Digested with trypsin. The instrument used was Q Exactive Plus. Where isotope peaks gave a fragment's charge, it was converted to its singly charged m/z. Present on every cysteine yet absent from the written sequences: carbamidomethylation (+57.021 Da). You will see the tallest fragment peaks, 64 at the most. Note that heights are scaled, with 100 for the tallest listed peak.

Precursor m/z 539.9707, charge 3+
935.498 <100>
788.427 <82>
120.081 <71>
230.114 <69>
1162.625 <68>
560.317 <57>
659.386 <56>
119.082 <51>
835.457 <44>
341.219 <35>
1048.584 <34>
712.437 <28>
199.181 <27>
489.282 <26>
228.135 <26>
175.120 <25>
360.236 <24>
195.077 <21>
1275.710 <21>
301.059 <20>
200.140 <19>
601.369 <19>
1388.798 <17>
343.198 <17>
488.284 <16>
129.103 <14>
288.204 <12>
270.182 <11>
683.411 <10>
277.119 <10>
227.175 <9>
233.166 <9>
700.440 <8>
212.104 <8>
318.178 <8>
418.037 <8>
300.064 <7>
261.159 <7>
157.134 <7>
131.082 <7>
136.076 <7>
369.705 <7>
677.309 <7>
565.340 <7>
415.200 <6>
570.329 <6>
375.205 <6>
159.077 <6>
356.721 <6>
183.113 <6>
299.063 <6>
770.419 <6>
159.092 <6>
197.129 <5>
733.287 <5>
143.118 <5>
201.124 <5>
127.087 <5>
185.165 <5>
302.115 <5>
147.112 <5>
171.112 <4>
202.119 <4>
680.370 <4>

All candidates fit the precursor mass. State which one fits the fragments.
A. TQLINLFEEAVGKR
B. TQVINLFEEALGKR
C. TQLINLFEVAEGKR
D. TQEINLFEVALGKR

TQLINLFEVAEGKR, candidate C. Matches among the b and y ions: 13 for A, 4 for B, 15 for C and 4 for D.

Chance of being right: 99%
Interpreted peaks:
120.081 → imm F
143.118 → int VA-28
171.112 → int VA
175.120 → y1
199.181 → int LI-28
200.140 → int IN-28
202.119 → a2
212.104 → b2-18
227.175 → int LI
228.135 → int IN
230.114 → b2
233.166 → int LF-28
261.159 → int LF
277.119 → int FE
341.219 → int LIN
343.198 → b3
360.236 → y3
375.205 → int NLF
489.282 → y4
560.317 → y5
570.329 → b5
659.386 → y6
683.411 → b6
770.419 → y7-18
788.427 → y7
935.498 → y8
1048.584 → y9
1162.625 → y10
1275.710 → y11
1388.798 → y12